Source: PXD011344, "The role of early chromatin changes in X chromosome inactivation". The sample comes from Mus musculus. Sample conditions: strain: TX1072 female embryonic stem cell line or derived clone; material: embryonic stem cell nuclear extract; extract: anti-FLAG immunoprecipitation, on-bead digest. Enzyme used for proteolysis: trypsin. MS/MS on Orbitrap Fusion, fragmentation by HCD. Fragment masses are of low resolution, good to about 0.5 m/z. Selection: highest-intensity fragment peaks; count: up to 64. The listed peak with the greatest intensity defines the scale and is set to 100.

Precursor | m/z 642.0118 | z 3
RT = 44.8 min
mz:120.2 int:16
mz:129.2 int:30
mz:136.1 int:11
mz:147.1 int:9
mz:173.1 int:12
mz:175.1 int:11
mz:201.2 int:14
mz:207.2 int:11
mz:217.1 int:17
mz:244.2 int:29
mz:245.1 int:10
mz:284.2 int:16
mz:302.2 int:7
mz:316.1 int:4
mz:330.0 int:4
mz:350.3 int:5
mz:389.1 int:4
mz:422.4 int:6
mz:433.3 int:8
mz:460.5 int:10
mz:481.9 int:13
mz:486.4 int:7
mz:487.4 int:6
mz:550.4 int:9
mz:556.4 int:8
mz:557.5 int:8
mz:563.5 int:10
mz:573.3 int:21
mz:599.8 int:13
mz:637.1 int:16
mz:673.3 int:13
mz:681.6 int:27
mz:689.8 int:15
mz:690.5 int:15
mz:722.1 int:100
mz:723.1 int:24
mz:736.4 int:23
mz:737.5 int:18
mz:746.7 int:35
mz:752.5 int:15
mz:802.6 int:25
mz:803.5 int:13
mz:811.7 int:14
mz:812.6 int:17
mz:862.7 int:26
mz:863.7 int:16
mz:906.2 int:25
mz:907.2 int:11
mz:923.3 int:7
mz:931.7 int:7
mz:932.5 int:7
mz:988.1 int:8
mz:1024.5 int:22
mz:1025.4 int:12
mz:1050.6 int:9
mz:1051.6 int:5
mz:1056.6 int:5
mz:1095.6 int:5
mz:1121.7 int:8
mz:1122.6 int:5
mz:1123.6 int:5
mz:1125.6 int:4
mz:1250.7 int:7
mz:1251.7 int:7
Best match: LSTMIQEANAISDKFKK
Confidence: confident, 99%
PTMs: none | Molecular formula: C84H142N22O27S | Precursor error: +0.0 ppm | Intensity explained: 30% | Bond coverage: 12 of 16 | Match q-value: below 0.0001 | Observed mass: 1923.014 Da
Fragment matches:
  746.7 y13++
  862.7 y15++
  906.2 y16++
  120.2 Imm-F
  284.2 b3-H2O+
  752.5 y6+
  689.8 y12++
  811.7 y14++
  201.2 b2+
  173.1 a2+
  460.5 y12+++ or y8-NH3++
  550.4 y4+
  147.1 y1+
  1050.6 y9+
  433.3 b4+
  1121.7 y10+
  1250.7 y11+
  302.2 b3+
  422.4 y3+
  1122.6 y10+ isotope
  1051.6 y9+ isotope